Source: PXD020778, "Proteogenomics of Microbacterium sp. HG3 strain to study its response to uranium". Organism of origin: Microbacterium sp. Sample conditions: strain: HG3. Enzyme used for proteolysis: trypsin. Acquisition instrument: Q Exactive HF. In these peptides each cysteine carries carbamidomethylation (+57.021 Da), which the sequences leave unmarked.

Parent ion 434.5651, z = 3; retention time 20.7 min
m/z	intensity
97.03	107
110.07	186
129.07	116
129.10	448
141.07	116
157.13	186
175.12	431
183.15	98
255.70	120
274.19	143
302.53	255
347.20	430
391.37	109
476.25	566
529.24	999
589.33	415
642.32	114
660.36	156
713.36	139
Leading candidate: REGADIAIETAR
ID confidence: 99%
Modified residues: none
Molecular formula: C53H92N18O20
Error: -0.0 ppm
Cleavages seen: 6 of 11
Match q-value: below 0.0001
Observed mass: 1300.673 Da
Residues whose order the peaks leave open: R1-D5, T10-A11
Matched peaks: 175.12 (y1) | 347.20 (y3) | 476.25 (y4) | 589.33 (y5) | 660.36 (y6) | 529.24 (b5) | 642.32 (b6) | 713.36 (b7) | 129.07 (GA internal)